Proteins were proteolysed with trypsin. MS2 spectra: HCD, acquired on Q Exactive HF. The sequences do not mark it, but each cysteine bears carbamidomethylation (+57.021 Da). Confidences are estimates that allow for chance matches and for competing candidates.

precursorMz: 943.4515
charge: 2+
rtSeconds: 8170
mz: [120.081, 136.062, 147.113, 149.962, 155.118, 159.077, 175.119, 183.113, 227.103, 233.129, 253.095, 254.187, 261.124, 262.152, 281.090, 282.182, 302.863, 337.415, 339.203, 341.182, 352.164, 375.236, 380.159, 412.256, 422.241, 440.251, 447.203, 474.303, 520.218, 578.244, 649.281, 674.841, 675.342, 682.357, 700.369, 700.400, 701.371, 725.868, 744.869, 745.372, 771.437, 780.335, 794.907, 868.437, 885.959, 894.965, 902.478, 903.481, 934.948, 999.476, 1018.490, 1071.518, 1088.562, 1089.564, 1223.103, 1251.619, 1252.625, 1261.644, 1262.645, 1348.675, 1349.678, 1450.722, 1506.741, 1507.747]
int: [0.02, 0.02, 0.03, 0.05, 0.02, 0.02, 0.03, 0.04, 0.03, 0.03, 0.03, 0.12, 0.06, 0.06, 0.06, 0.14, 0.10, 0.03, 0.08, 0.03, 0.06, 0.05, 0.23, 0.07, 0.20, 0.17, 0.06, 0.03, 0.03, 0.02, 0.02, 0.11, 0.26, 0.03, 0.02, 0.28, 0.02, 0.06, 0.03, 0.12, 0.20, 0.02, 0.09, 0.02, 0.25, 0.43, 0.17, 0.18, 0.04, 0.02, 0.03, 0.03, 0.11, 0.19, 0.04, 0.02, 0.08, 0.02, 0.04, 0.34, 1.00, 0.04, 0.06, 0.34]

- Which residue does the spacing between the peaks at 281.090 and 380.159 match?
  The match is valine (V): gap 99.069, residue mass 99.068.

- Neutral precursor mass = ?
  1884.888 Da [(m/z − 1.00728) × 2].

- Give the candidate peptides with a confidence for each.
  S(+79.97)LVGTPYWMAPEVISR
Assignment confidence: near certain, 99%

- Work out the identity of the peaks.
  175.119 y1
183.113 b2-H3PO4
253.095 a2
262.152 y2
281.090 b2
282.182 b3-H3PO4
339.203 b4-H3PO4
352.164 a3
375.236 y3
380.159 b3
440.251 b5-H3PO4
447.203 PYW internal
474.303 y4
520.218 b5-H2O
578.244 PYWM internal
649.281 PYWMA internal
674.841 y11²⁺
700.369 b7-H3PO4
700.400 y6
744.869 y13-H2O²⁺
771.437 y7
780.335 b7-H2O
902.478 y8
903.481 y8+i
1088.562 y9
1251.619 y10
1348.675 y11
1506.741 y13

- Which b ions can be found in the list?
  b2 and b3.